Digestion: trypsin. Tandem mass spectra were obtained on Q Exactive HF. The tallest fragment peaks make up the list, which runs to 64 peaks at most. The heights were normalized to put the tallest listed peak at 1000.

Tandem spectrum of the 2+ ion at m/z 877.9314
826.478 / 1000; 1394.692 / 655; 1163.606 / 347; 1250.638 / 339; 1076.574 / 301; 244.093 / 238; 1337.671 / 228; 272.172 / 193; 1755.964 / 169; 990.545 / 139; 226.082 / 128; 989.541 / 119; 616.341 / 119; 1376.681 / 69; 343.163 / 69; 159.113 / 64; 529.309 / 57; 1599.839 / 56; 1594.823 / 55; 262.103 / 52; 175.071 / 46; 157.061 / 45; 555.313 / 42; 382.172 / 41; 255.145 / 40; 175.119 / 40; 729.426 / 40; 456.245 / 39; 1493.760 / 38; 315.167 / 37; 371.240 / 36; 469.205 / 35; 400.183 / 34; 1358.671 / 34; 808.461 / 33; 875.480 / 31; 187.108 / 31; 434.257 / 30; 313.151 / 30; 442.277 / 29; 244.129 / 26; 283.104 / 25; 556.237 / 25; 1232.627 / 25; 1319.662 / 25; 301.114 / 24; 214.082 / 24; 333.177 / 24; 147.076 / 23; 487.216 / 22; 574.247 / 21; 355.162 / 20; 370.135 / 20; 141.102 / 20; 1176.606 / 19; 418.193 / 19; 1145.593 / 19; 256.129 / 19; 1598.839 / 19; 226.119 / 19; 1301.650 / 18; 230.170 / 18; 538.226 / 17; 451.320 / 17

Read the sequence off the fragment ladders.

The 2+ precursor ion, m/z 877.9314, has neutral mass 1753.848 Da.

y series | from C-terminus | start H2O + H+ (19.018):
y1 175.119: +156.101 = R
y2 272.172: +97.053 = P
y3 371.240: +99.068 = V
y4 442.277: +71.037 = A
y5 529.309: +87.032 = S
y6 616.341: +87.032 = S
y7 729.426: +113.085 = L/I
y8 826.478: +97.052 = P
y9 989.541: +163.063 = Y
y10 1076.574: +87.033 = S
y11 1163.606: +87.032 = S
y12 1250.638: +87.032 = S
y13 1337.671: +87.033 = S
y14 1394.692: +57.021 = G
y15 1493.760: +99.068 = V
MH+ minus the last y ion: 261.10 = a gap that may be C(+57.02) + T, or F + N, or M(+15.99) + N (this step gives no order)

Series: b; read from: N-terminus; start: a proton (1.007):
b2 175.071: +174.064 = possibly S + S
b3 262.103: +87.032 = S
b ion 418.193: +156.090 = a gap that may be R, or G + V (this step gives no order)

Result: <174.064>SVGSSSSYPLSSAVPR, incomplete where a mass is shown. L stands for leucine or isoleucine, which have the same mass.

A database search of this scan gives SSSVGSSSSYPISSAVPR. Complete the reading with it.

SS accounts for the 174.064 gap (calc. 174.064).
Peptide mass: 1753.848 Da (calculated).

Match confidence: very strong
Peak labels:
a2	147.076
b2-H2O	157.061
int(SV-CO)	159.113
b2	175.071
y1	175.119
int(SV)	187.108
int(SVG-H2O)	226.119
b3-H2O	244.093
int(SVG)	244.129
y2-NH3	255.145
b3	262.103
y2	272.172
b4-H2O	343.163
y3	371.240
b5-H2O	400.183
b5	418.193
y4	442.277
int(PISSA)	456.245
b6-H2O	487.216
y5	529.309
int(PISSAV)	555.313
b7-H2O	574.247
y6	616.341
y7	729.426
y8-H2O	808.461
y8	826.478
y9	989.541
y9 isotope	990.545
y10	1076.574
y11-H2O	1145.593
y11	1163.606
y12-H2O	1232.627
y12	1250.638
y13-H2O	1319.662
y13	1337.671
y14-H2O	1376.681
y14	1394.692
y15	1493.760